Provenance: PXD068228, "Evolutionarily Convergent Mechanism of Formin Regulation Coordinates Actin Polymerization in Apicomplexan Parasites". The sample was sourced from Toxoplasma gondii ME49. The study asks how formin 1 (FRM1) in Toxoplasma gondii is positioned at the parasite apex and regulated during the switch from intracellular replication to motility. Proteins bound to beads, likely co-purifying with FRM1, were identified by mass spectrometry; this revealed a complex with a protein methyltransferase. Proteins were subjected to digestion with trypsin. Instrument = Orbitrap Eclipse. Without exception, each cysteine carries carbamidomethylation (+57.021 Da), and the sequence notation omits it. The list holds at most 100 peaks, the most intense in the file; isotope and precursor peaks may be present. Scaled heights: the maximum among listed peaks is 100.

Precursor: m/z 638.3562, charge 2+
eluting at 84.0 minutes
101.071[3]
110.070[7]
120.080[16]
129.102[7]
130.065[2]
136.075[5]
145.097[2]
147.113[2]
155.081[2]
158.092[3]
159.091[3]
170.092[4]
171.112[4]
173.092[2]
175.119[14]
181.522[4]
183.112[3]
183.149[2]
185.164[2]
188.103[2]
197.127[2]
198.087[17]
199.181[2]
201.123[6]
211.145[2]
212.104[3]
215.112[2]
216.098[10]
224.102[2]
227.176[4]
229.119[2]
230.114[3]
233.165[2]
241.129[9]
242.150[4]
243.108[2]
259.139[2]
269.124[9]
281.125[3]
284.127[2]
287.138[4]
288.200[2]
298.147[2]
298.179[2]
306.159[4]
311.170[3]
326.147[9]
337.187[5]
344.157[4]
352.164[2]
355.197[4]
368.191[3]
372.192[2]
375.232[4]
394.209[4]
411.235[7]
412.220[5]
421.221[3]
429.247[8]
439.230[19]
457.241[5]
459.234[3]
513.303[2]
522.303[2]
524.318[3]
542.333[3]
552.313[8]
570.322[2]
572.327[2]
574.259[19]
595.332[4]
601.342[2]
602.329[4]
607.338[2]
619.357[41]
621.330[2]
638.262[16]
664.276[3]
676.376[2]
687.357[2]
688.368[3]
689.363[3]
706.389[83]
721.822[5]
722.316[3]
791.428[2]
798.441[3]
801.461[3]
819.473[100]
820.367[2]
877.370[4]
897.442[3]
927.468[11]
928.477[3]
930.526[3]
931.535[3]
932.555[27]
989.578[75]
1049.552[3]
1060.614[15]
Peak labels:
ion	m/z
y1 +R	175.12
y2 +L	288.20
y3 +S	375.23
y4 +F	522.30
y5 +P	619.36
y6 +S	706.39
y7 +L	819.47
y8 +L	932.56
y9 +G	989.58
y10 +A	1060.61
b3 +GGT	216.10
b4 +A	287.14
b5 +G	344.16
b6 +L	457.24
b7 +L	570.32
y1-17	158.09
y5-18	601.34
y5-17	602.33
y6-18	688.37
y6-17	689.36
y7-18	801.46
y11-18^2	572.33
b3-18	198.09
b4-18	269.12
b5-18	326.15
b6-18	439.23
b7-18	552.31
a3	188.10
a4	259.14
a6	429.25
int(TA-28)	145.10
int(TA-18)	155.08
int(GL)	171.11
int(TA)	173.09
int(LS-18)	183.11
int(LL-28)	199.18
int(LS)	201.12
int(GTA-18)	212.10
int(LL)	227.18
int(GTA)	230.11
int(AGL)	242.15
Imm-F	120.08
Sequence: GGTAGLLSPFSLR (confidence 99%)
Mods: none
Theoretical neutral mass: 1274.6983 Da
Precursor error: -0.3 ppm
Explained intensity: 70%
Cleavages seen: 10 of 12
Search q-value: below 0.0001
Source protein: Nucleoporin FG repeat region protein (TGME49_313430, S8EXW7)
Location: 1966-1978
Taxon: Toxoplasma gondii
Neutral mass: 1274.698 Da